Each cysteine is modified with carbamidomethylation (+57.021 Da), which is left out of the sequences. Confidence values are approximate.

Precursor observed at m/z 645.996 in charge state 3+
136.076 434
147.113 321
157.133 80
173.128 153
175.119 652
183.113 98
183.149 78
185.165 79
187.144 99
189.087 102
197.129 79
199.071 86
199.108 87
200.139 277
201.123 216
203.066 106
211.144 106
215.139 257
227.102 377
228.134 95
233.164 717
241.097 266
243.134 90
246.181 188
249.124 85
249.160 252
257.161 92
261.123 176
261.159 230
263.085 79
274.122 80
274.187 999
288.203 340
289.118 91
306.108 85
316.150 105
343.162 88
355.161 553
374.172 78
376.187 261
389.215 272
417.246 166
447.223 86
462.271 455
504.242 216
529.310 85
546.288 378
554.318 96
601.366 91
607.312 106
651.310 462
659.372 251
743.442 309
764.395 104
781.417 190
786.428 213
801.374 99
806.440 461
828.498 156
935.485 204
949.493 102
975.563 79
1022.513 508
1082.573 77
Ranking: {"FIDAPEQISEFLEELR": "99%"}
Elemental formula: C88H134N20O29 | Monoisotopic mass: 1934.9626 Da | Matched intensity: 36% | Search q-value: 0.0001 | Taxon: Aliivibrio salmonicida | Observed mass: 1934.966 Da
Peak annotations: y1+ at 175.12; a2+ at 233.16; b2+ at 261.16; y2+ at 288.20; internal-PEQ at 355.16; b3+ at 376.19; y3+ at 417.25; b4+ at 447.22; y4+ at 546.29; y5+ at 659.37; b7+ at 801.37; y6+ at 806.44; y7+ at 935.49; y8+ at 1022.51

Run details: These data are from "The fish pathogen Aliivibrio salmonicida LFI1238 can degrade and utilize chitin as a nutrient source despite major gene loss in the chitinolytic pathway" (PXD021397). The sample analysed here came from Aliivibrio salmonicida LFI1238. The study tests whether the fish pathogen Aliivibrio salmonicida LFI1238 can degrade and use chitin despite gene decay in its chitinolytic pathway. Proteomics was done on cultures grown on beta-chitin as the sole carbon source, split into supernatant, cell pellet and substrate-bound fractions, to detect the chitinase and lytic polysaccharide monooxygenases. The sample was digested using trypsin. MS2 spectra: HCD, acquired on Q Exactive.